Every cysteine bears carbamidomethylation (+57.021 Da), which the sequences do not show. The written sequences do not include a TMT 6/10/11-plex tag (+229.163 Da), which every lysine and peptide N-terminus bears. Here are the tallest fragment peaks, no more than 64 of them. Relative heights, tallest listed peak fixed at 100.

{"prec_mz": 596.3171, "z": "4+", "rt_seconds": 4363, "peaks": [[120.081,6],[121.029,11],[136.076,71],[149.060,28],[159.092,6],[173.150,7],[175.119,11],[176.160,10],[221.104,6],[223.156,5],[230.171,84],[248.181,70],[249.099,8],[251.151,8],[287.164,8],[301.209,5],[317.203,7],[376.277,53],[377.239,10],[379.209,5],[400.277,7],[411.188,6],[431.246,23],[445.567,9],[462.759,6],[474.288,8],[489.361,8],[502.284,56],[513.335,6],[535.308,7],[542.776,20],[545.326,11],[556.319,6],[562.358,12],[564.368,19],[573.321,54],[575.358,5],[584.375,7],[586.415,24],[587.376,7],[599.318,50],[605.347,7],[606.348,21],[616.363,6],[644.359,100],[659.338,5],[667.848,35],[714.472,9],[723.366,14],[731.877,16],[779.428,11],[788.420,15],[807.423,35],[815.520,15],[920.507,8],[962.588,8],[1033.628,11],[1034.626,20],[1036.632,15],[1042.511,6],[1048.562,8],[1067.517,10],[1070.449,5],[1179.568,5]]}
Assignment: SNAAAYLQHLCYRNDK
ID confidence: 99%
Chemical formula: C98[13C]8H166N28[15N]2O30S; Monoisotopic mass: 2381.2316 Da; Precursor neutral mass: 2381.239 Da; Residues the ladder does not order: Y12-R13, N14-D15
Peaks accounted for: {"immonium Y": 136.08, "internal HL-CO": 223.16, "tag ion": 230.17, "internal HL": 251.15, "b1": 317.20, "y1": 376.28, "internal LQH": 379.21, "b2": 431.25, "y8³⁺": 445.57, "y5²⁺": 462.76, "a3": 474.29, "b3": 502.28, "y6²⁺": 542.78, "a4": 545.33, "b4": 573.32, "y7²⁺": 599.32, "y3": 605.35, "a5": 616.36, "b5": 644.36, "y8-NH3²⁺": 659.34, "y8²⁺": 667.85, "y9-NH3²⁺": 723.37, "y9²⁺": 731.88, "a6": 779.43, "y10²⁺": 788.42, "b6": 807.42, "b7": 920.51, "b8": 1048.56, "y6-NH3": 1067.52}

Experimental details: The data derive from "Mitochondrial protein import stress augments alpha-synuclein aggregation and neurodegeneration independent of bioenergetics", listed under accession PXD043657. The sample derives from Mus musculus. Conditions of this sample: material: spinal cord, Triton X-100 insoluble fraction; extract: 0.5% Triton X-100 insoluble fraction. Digestion protease: trypsin. Acquisition was done on Orbitrap Fusion Lumos.